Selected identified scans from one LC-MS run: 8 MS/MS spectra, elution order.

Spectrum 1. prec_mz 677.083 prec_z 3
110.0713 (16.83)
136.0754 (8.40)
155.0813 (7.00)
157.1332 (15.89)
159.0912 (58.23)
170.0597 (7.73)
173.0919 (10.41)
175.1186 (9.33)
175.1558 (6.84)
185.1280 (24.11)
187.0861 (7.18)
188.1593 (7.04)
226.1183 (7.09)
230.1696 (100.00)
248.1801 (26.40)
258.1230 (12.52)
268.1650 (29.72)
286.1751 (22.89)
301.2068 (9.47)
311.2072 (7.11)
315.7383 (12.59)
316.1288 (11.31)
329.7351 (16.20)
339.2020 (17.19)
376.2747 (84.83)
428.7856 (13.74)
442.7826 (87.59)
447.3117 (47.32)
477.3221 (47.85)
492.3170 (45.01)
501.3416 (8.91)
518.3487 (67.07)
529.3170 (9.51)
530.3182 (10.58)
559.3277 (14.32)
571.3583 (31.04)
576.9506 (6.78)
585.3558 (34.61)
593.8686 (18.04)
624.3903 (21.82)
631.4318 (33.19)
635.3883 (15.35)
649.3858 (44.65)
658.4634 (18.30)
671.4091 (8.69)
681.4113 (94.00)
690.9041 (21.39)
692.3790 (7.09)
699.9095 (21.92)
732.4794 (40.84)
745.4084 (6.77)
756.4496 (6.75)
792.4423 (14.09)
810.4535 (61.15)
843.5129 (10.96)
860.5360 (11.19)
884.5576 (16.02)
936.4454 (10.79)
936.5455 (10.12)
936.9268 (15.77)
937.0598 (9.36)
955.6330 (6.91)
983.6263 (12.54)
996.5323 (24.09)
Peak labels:
376.2747,y1 +K[TMT6plex]
447.3117,y2 +A
518.3487,y3 +A
631.4318,y4 +L
732.4794,y5 +T
860.5360,y6 +Q
301.2068,b1 +[TMT6plex]-A
658.4634,b2 +K[TMT6plex]
329.7351,b2++
884.5576,b4 +PE
442.7826,b4++
983.6263,b5 +V
492.3170,b5++
585.3558,b6++ +W
649.3858,b7++ +Q
699.9095,b8++ +T
756.4496,b9++ +L
843.5129,y6-NH3
690.9041,b8-H2O++
955.6330,a5
671.4091,prec-NH3+++
157.1332,int(LA-CO)
185.1280,int(LA)
268.1650,int(TLA-H2O)
286.1751,int(TLA)
159.0912,W immonium
230.1696,intact tag
Best hit: [TMT6plex]-AK[TMT6plex]PEVWQTLAAK[TMT6plex], firm
Modified residues: a TMT 6/10/11-plex tag on the N-terminus, a TMT 6/10/11-plex tag on K2 and a TMT 6/10/11-plex tag on K12; Cleavages seen: 10 of 11; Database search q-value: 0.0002; Neutral mass: 2028.227 Da

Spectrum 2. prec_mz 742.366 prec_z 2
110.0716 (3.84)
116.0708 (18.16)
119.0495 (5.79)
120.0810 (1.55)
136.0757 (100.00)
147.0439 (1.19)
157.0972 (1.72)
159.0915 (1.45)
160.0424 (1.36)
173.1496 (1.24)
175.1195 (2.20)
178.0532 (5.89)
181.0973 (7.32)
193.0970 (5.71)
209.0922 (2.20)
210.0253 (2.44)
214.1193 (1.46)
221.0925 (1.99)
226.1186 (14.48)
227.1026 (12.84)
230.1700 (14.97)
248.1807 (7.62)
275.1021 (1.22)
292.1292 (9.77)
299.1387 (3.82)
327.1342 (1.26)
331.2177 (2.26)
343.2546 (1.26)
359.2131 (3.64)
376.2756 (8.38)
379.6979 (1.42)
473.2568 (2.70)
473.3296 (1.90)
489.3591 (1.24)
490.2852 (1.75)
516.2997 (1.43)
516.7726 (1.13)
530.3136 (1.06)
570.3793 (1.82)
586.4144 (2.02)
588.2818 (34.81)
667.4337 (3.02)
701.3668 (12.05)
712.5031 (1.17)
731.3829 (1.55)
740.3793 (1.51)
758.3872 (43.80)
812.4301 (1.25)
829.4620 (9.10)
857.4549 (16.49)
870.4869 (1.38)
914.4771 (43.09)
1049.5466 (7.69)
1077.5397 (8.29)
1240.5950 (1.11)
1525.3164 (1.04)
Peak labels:
116.0708,y1 +P
359.2131,b1 +[TMT6plex]-E
473.2568,b2 +N
588.2818,b3 +D
701.3668,b4 +L
758.3872,b5 +G
857.4549,b6 +V
914.4771,b7 +G
1077.5397,b8 +Y
1240.5950,b9 +Y
226.1186,y2-H2O
227.1026,y2-NH3
740.3793,b5-H2O
331.2177,a1
829.4620,a6
1049.5466,a8
157.0972,int(GV)
193.0970,int(GY-CO)
214.1193,int(GVG)
221.0925,int(GY)
292.1292,int(YQ)
299.1387,int(YY-CO)
327.1342,int(YY)
136.0757,Y immonium
230.1700,intact tag
Best hit: [TMT6plex]-ENDLGVGYYQP, firm
Modified residues: a TMT 6/10/11-plex tag on the N-terminus; Cleavages seen: 10 of 10; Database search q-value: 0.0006; Neutral mass: 1482.717 Da

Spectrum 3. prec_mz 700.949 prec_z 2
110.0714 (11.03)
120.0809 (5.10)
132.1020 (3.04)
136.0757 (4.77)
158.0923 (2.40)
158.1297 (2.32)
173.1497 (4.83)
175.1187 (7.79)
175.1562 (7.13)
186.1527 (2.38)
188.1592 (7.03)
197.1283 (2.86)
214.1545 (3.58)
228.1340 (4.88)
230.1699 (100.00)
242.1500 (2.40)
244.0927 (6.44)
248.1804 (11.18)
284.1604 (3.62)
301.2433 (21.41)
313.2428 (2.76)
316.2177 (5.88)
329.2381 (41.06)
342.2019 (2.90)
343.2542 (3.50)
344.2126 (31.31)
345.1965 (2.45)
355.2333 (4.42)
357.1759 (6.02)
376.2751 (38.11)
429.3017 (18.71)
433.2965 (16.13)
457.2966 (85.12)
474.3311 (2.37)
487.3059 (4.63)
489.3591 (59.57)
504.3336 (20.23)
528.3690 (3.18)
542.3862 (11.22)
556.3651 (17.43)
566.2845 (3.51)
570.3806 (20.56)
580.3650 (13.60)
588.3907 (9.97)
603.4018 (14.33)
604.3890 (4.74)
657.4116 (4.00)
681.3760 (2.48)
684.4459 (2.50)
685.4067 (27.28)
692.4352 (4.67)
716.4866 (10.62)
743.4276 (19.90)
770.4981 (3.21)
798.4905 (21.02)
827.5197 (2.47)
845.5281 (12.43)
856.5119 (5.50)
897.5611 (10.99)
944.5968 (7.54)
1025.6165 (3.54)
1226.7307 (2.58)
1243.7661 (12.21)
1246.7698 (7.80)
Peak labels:
376.2751,y1 +K[TMT6plex]
504.3336,y2 +Q
603.4018,y3 +V
716.4866,y4 +L
845.5281,y5 +E
944.5968,y6 +V
344.2126,b1 +[TMT6plex]-N
457.2966,b2 +L
556.3651,b3 +V
685.4067,b4 +E
798.4905,b5 +L
897.5611,b6 +V
1025.6165,b7 +Q
487.3059,y2-NH3
827.5197,y5-H2O
316.2177,a1
429.3017,a2
528.3690,a3
657.4116,a4
770.4981,a5
692.4352,prec-NH3++
228.1340,int(VQ)
342.2019,int(LVE)
230.1699,intact tag
Best hit: [TMT6plex]-NLVELVQK[TMT6plex], firm
Modified residues: a TMT 6/10/11-plex tag on the N-terminus and a TMT 6/10/11-plex tag on K8; Cleavages seen: 7 of 7; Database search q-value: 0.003; Neutral mass: 1399.883 Da

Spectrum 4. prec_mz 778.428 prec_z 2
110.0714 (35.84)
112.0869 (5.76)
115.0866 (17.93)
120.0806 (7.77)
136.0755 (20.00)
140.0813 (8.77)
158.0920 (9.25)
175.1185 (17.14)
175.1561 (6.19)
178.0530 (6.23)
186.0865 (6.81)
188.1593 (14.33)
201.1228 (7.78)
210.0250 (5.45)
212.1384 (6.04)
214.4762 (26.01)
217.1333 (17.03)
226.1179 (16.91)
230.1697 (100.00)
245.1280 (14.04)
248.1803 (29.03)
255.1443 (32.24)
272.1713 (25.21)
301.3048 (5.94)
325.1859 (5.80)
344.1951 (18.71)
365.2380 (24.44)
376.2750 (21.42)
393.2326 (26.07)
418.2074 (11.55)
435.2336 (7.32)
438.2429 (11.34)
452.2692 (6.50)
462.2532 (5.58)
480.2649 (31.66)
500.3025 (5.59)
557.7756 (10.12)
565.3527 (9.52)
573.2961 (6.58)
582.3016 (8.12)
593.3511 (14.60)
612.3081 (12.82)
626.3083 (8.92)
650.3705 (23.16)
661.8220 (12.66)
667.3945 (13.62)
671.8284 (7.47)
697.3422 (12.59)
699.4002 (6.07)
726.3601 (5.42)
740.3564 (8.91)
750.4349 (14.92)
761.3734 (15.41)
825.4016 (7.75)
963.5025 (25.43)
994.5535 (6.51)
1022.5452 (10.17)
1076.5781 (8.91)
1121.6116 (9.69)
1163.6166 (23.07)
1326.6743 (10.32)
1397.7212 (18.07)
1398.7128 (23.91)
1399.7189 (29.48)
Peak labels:
175.1185,y1 +R
272.1713,y2 +P
435.2336,y3 +Y
963.5025,y8
1076.5781,y9 +I
1163.6166,y10 +S
393.2326,b1 +[TMT6plex]-Y
480.2649,b2 +S
593.3511,b3 +I
650.3705,b4 +G
1022.5452,b7 +QPF
1121.6116,b8 +V
158.0920,y1-NH3
255.1443,y2-NH3
418.2074,y3-NH3
462.2532,b2-H2O
365.2380,a1
452.2692,a2
565.3527,a3
994.5535,a7
344.1951,int(PFV)
112.0869,R-NH3 immonium
120.0806,F immonium
136.0755,Y immonium
230.1697,intact tag
Best hit: [TMT6plex]-YSIGQPFVYPR, firm
Modified residues: a TMT 6/10/11-plex tag on the N-terminus; Cleavages seen: 8 of 10; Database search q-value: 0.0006; Neutral mass: 1554.841 Da

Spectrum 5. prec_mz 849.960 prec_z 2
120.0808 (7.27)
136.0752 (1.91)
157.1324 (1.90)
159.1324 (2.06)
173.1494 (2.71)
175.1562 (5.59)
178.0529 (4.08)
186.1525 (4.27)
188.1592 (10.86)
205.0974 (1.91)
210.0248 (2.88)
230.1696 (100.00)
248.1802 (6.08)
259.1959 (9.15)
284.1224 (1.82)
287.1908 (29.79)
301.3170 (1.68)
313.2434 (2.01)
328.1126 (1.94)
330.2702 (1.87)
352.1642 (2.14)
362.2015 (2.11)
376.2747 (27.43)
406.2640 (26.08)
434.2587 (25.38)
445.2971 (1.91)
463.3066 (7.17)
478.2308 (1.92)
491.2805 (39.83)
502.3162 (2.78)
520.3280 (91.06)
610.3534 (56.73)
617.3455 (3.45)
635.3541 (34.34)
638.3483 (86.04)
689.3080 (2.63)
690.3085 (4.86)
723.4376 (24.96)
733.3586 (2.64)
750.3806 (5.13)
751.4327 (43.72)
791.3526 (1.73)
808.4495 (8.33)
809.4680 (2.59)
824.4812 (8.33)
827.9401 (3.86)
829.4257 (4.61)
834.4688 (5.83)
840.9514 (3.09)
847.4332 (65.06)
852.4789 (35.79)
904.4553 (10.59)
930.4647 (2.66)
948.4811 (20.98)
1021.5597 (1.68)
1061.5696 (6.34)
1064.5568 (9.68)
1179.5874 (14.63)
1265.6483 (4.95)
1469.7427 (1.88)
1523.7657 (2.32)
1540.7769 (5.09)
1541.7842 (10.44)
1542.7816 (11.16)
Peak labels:
376.2747,y1 +K[TMT6plex]
463.3066,y2 +S
520.3280,y3 +G
635.3541,y4 +D
750.3806,y5 +D
847.4332,y6 +P
948.4811,y7 +T
1061.5696,y8 +I
1265.6483,y10 +GF
287.1908,b1 +[TMT6plex]-G
434.2587,b2 +F
491.2805,b3 +G
638.3483,b4 +F
751.4327,b5 +I
852.4789,b6 +T
1064.5568,b8 +PD
1179.5874,b9 +D
445.2971,y2-H2O
502.3162,y3-H2O
617.3455,y4-H2O
733.3586,y5-NH3
829.4257,y6-H2O
930.4647,y7-H2O
834.4688,b6-H2O
259.1959,a1
406.2640,a2
610.3534,a4
723.4376,a5
824.4812,a6
840.9514,prec-H2O++
205.0974,int(FG)
328.1126,int(PDD)
352.1642,int(FGF)
120.0808,F immonium
230.1696,intact tag
Best hit: [TMT6plex]-GFGFITPDDGSK[TMT6plex], firm
Modified residues: a TMT 6/10/11-plex tag on the N-terminus and a TMT 6/10/11-plex tag on K12; Cleavages seen: 11 of 11; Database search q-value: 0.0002; Neutral mass: 1697.905 Da

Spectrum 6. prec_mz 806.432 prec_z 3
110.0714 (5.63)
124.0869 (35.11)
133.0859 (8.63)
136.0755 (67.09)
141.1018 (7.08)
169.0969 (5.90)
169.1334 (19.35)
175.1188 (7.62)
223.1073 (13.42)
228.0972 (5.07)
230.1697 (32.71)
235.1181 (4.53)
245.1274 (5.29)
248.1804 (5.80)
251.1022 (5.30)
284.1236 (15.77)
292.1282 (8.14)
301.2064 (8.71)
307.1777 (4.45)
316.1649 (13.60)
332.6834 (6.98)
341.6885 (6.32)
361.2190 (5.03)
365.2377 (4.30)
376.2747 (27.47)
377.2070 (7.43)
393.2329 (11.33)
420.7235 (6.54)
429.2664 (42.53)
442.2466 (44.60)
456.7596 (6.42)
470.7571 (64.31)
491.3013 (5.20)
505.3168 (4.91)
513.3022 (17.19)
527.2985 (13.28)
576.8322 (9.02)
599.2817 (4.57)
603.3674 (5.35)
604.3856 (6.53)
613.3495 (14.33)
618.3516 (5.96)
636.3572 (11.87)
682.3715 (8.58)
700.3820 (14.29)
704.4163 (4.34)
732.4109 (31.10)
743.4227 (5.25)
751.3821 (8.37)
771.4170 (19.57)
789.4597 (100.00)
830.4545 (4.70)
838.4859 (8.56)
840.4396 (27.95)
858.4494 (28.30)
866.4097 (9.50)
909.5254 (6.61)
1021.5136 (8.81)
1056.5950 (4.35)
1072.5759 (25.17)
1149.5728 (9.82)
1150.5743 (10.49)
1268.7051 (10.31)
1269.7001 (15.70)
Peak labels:
175.1188,y1 +R
361.2190,y3 +VS
789.4597,y7
1072.5759,y10 +PAD
1268.7051,y12 +PV
301.2064,b1 +[TMT6plex]-A
429.2664,b2 +Q
613.3495,b4 +PS
700.3820,b5 +S
771.4170,b6 +A
858.4494,b7 +S
1021.5136,b8 +Y
1149.5728,b9 +Q
245.1274,y2-NH3
682.3715,b5-H2O
840.4396,b7-H2O
743.4227,a6
830.4545,a7
141.1018,int(PA-CO)
169.0969,int(PA)
223.1073,int(SY-CO)
251.1022,int(SY)
284.1236,int(PAD)
292.1282,int(YQ)
316.1649,int(PFA)
599.2817,int(PADPFA)
136.0755,Y immonium
230.1697,intact tag
1150.5743,b9 M+1
1269.7001,y12 M+1
Best hit: [TMT6plex]-AQPSSASYQPVPADPFAIVSR, good
Modified residues: a TMT 6/10/11-plex tag on the N-terminus; Cleavages seen: 12 of 20; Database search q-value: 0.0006; Organism: Homo sapiens; Neutral mass: 2416.274 Da

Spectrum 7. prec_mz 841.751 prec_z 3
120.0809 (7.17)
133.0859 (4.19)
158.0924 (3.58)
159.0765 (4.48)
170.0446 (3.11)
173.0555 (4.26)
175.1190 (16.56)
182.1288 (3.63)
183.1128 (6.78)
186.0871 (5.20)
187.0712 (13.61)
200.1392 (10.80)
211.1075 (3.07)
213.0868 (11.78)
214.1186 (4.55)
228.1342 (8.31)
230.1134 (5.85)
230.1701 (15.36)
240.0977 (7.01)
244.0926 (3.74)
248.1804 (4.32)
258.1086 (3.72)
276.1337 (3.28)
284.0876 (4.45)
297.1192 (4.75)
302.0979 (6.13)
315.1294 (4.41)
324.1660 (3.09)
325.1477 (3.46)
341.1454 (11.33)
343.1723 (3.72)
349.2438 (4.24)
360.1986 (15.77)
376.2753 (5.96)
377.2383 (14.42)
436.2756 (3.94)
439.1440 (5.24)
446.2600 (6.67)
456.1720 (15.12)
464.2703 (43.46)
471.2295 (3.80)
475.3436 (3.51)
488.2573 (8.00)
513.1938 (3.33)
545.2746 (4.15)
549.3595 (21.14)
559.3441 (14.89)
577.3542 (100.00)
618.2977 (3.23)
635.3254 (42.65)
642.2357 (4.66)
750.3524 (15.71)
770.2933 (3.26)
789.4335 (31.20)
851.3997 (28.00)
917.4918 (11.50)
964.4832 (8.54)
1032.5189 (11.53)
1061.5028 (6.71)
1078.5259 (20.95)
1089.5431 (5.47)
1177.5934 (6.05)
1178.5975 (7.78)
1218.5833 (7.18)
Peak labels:
175.1190,y1 +R
360.1986,y3 +GQ
488.2573,y4 +Q
635.3254,y5 +F
750.3524,y6 +D
851.3997,y7 +T
964.4832,y8 +L
1078.5259,y9 +N
1177.5934,y10 +V
377.2383,b1 +[TMT6plex]-F
464.2703,b2 +S
577.3542,b3 +L
789.4335,b5 +PD
917.4918,b6 +Q
1032.5189,b7 +D
1089.5431,b8 +G
1218.5833,b9 +E
158.0924,y1-NH3
343.1723,y3-NH3
471.2295,y4-NH3
618.2977,y5-NH3
1061.5028,y9-NH3
446.2600,b2-H2O
559.3441,b3-H2O
349.2438,a1
436.2756,a2
549.3595,a3
159.0765,int(GE-CO)
173.0555,int(DG)
186.0871,int(QG)
187.0712,int(GE)
200.1392,int(QV-CO)
213.0868,int(PD)
214.1186,int(VN)
228.1342,int(QV)
230.1134,int(EQ-CO)
240.0977,int(EQ-H2O)
244.0926,int(DQ)
258.1086,int(EQ)
276.1337,int(FQ)
284.0876,int(DGE-H2O)
297.1192,int(GEQ-H2O)
302.0979,int(DGE)
315.1294,int(GEQ)
341.1454,int(PDQ)
456.1720,int(PDQD)
513.1938,int(PDQDG)
642.2357,int(PDQDGE)
120.0809,F immonium
230.1701,intact tag
1178.5975,y10 M+1
Best hit: [TMT6plex]-FSLPDQDGEQVNLTDFQGQR, firm
Modified residues: a TMT 6/10/11-plex tag on the N-terminus; Cleavages seen: 17 of 19; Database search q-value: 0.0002; Neutral mass: 2522.231 Da

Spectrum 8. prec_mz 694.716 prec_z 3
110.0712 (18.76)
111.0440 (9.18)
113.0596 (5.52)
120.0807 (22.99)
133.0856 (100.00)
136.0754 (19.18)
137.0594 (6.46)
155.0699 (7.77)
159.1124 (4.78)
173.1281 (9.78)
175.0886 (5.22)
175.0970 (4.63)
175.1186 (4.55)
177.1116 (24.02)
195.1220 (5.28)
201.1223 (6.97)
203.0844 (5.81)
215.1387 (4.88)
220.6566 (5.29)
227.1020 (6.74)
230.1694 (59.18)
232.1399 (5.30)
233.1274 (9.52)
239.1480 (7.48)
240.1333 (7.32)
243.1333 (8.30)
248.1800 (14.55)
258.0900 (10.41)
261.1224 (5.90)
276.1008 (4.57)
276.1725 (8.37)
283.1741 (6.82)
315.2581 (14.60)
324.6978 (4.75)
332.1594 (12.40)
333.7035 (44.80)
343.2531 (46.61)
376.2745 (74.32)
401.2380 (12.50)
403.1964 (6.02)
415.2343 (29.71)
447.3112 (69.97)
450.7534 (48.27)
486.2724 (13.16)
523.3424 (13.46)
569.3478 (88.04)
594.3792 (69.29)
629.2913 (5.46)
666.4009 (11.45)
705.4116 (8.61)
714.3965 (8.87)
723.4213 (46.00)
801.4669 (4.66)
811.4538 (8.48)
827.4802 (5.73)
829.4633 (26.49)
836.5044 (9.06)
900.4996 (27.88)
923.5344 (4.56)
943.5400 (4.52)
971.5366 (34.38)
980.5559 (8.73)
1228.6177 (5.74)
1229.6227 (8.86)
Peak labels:
376.2745,y1 +K[TMT6plex]
447.3112,y2 +A
594.3792,y3 +F
723.4213,y4 +E
836.5044,y5 +L
923.5344,y6 +S
980.5559,y7 +G
343.2531,b1 +[TMT6plex]-I
569.3478,b3 +PE
666.4009,b4 +P
829.4633,b5 +Y
900.4996,b6 +A
971.5366,b7 +A
705.4116,y4-H2O
811.4538,b5-H2O
1228.6177,b10-H2O
315.2581,a1
801.4669,a5
943.5400,a7
173.1281,int(SL-CO)
175.0886,int(AM-CO)
201.1223,int(SL)
203.0844,int(AM)
215.1387,int(LE-CO)
227.1020,int(PE)
233.1274,int(PY-CO)
243.1333,int(LE)
258.0900,int(MGS-H2O)
261.1224,int(PY)
276.1008,int(MGS)
332.1594,int(PYA)
403.1964,int(PYAA)
629.2913,int(PEPYAA)
120.0807,F immonium
136.0754,Y immonium
230.1694,intact tag
Best hit: [TMT6plex]-IPEPYAAMGSLEFAK[TMT6plex], firm
Modified residues: a TMT 6/10/11-plex tag on the N-terminus and a TMT 6/10/11-plex tag on K15; Cleavages seen: 13 of 14; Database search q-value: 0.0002; Neutral mass: 2081.126 Da

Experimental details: Proteolysis: trypsin.